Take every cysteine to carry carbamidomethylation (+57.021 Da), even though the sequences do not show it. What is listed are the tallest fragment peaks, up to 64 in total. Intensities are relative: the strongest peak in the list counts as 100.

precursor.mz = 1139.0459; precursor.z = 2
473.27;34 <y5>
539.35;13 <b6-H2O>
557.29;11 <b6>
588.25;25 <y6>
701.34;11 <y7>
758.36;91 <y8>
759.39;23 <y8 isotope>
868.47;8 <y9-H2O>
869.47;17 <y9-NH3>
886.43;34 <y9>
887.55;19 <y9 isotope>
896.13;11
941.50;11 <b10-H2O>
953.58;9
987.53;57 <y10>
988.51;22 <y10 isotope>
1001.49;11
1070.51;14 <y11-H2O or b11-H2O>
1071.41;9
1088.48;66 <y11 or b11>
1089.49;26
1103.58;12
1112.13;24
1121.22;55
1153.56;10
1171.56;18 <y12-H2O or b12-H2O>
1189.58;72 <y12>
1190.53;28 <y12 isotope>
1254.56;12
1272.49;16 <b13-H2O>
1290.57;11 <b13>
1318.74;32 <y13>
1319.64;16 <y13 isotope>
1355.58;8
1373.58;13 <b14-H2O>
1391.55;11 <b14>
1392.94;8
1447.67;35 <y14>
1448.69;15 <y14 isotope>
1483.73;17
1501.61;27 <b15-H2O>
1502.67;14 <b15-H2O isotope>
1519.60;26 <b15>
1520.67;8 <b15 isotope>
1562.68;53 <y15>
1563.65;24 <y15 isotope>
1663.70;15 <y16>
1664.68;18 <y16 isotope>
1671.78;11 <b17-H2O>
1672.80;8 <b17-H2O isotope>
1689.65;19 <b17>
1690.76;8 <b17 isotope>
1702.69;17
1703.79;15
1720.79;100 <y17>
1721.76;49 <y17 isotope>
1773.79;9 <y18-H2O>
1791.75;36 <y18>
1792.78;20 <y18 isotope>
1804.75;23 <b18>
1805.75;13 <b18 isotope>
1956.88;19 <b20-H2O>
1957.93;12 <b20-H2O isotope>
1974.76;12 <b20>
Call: GTVDLAGTDEETTTQGLDGLGAR (prob. 99%)
Calculated mass: 2276.0768 Da; Intensity explained: 84%; Protein match: Fructose-bisphosphate aldolase (KP509_13G046200, A0A8T2TD91); Residues: 106-128; Stretches of unproven order: G1-L5, G19-L20, G21-R23

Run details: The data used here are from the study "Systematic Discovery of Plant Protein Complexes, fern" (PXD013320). Taxonomy: Ceratopteris richardii. Recorded for this sample: run type: fraction series; material: frond extract; extract: native extract, size exclusion chromatography. Proteolysis was carried out with trypsin. The peptides were measured on Orbitrap Fusion. Fragments were measured at unit resolution, so match them within 0.5 m/z.